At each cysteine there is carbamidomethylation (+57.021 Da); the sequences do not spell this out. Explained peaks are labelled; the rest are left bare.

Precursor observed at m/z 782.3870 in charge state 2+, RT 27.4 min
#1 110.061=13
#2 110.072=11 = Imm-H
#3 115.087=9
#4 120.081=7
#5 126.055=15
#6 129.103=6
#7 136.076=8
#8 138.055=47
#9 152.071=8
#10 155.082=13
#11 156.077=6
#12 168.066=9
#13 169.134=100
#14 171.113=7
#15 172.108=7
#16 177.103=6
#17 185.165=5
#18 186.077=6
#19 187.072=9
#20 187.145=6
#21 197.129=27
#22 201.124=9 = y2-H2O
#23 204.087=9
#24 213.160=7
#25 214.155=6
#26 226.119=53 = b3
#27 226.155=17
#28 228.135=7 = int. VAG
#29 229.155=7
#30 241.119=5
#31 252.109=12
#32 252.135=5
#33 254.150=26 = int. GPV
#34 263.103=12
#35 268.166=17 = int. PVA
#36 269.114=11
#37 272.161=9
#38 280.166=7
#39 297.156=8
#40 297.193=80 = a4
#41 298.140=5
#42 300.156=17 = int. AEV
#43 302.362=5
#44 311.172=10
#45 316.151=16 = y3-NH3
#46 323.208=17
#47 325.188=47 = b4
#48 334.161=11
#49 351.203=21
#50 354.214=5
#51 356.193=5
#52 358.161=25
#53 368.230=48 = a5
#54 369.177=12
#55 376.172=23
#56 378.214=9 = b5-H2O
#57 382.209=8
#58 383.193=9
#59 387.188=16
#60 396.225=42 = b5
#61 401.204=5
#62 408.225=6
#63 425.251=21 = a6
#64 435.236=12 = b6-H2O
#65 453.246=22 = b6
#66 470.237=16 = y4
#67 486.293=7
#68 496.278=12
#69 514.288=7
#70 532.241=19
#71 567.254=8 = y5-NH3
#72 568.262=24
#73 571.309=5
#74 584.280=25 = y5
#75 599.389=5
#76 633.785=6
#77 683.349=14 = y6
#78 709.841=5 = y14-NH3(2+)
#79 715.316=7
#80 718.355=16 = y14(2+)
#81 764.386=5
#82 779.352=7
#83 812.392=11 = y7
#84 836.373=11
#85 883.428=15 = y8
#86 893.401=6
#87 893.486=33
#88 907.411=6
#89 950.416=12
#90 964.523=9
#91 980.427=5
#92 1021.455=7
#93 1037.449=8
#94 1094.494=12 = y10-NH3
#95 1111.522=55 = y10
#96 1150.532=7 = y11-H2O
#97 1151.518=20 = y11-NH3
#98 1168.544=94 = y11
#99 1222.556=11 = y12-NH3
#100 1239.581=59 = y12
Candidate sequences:
- AGPVAGPMAEVNHNSL [0.99]
Formula: C66H106N20O22S
Cleavage: one end was not made by the enzyme

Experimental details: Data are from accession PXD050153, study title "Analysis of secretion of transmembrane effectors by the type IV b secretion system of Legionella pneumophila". The sample was obtained from Legionella pneumophila. The sample was digested using trypsin. Mass spectrometer: Q Exactive. Fragmentation method: HCD.